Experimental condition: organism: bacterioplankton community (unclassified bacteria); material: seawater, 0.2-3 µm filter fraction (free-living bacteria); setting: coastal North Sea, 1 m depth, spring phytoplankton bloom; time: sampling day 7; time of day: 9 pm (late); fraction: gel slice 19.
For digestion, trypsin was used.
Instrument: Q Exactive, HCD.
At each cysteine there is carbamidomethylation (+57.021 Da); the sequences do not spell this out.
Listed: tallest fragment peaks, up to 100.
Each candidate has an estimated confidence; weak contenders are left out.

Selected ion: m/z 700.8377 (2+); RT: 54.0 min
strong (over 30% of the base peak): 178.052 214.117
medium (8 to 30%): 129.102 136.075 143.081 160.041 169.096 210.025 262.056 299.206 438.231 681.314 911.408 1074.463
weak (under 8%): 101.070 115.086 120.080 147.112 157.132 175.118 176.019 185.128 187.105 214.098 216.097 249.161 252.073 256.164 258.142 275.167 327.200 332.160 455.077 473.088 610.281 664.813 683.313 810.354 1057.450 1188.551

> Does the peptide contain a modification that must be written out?
Yes. To report: deamidation on Q7.

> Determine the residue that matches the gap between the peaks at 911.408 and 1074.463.
That is a gap of 163.055, so it matches tyrosine (Y) (residue mass 163.063).

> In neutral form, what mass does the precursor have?
1399.661 Da, calculated as (m/z − 1.00728) × 2.

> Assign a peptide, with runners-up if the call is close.
AAALYTQ[Deamidated]AGDYQK
Confidence in the match: 99%

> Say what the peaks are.
214.117  b3
1074.463  y9
911.408  y8
143.081  b2
136.075  imm Y
129.102  y1-H2O
681.314  y6
299.206  a4
438.231  y3
327.200  b4
157.132  internal AL-CO
115.086  a2
1057.450  y9-NH3
147.112  y1
256.164  internal AAL
610.281  y5
275.167  y2
810.354  y7
332.160  y6-H2O²⁺
101.070  imm Q
185.128  internal AL
258.142  y2-NH3